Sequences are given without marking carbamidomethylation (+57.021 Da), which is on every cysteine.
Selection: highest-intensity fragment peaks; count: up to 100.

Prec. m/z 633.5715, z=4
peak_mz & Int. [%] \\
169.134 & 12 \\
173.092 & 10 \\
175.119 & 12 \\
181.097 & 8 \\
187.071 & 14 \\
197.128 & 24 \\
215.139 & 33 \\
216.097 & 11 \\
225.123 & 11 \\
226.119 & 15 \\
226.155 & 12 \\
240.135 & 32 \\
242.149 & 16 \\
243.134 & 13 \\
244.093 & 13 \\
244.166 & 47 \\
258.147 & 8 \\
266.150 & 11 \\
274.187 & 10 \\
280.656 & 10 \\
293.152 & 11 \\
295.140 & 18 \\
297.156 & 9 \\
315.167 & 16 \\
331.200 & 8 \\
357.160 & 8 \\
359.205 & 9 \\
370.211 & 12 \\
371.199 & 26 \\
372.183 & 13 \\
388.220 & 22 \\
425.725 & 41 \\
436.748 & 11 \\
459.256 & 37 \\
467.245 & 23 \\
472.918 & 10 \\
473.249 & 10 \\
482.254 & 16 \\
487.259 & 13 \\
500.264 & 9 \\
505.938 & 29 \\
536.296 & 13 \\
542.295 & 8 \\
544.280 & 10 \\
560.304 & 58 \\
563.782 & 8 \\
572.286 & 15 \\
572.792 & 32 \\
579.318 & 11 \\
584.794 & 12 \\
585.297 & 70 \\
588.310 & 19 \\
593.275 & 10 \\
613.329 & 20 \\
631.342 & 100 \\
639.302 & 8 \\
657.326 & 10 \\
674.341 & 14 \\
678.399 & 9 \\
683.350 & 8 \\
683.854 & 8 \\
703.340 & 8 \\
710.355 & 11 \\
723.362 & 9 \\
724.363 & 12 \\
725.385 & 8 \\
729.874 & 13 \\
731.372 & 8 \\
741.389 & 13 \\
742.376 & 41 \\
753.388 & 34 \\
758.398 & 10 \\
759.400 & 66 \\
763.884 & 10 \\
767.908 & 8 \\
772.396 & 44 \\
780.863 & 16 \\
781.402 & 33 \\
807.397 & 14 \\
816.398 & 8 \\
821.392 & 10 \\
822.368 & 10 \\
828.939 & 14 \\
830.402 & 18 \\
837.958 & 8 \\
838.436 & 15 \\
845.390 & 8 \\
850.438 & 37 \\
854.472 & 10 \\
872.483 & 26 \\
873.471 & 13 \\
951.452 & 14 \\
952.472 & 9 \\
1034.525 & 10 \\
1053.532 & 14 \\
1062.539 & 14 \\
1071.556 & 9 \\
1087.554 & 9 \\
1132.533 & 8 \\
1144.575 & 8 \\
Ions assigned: y2 at 244.166, y3 at 331.200, y4 at 388.220, y5 at 459.256, y6 at 560.304, y6 2+ at 280.656, y7 at 631.342, y8 at 759.400, y9 at 872.483, y9 2+ at 436.748, y16 2+ at 838.436, b2 at 243.134, b3 at 372.183, b4 at 500.264, b9 at 1071.556, b10 2+ at 584.794, b13 2+ at 780.863, b14 2+ at 830.402, b21 2+ at 1144.575, y2-H2O at 226.155, y4-H2O at 370.211, y4-NH3 at 371.199, y6-H2O at 542.295, y7-H2O at 613.329, y8-H2O at 741.389, y8-NH3 at 742.376, y9-H2O at 854.472, b2-H2O at 225.123, b4-H2O at 482.254, b5-H2O at 579.318, b6-H2O at 710.355, b9-H2O at 1053.532, b12-H3PO4 2+ at 683.350, b14-H3PO4 2+ at 781.402, b14-H2O 2+ at 821.392, b15-H3PO4 2+ at 837.958, a2 at 215.139, internal-PV-CO at 169.134, internal-AT at 173.092, internal-PV at 197.128, internal-QS at 216.097, internal-PQ at 226.119, internal-EK-H2O at 240.135, internal-IQ at 242.149, internal-EK at 258.147, internal-PMQ at 357.160, internal-PMQSK at 572.286, b12-H3PO4 2+ isotope at 683.854
What it could be:
1. ELEKPMQSKPQS(ph)PVIQATAGSPK (75%)
2. ELEKPMQS(ph)KPQSPVIQATAGSPK (20%)
Positional isomers that this scan does not fully resolve.
Protein match: Brefeldin A-inhibited guanine nucleotide-exchange protein 2 (Arfgef2, A2A5R2)
Residues: 207-229
Species: Mus musculus
Neutral mass: 2530.257 Da

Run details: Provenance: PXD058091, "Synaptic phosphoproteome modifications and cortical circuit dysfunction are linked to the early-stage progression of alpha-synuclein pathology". Sample species: Mus musculus. Recorded for this sample: strain: C57; material: sensorimotor cortex homogenate; treatment: monomeric alpha-synuclein (control); time: 3 months post-injection; extract: phosphopeptide enrichment (PolyMAC). The enzyme used for digestion was trypsin. Instrument: Orbitrap Fusion Lumos, HCD.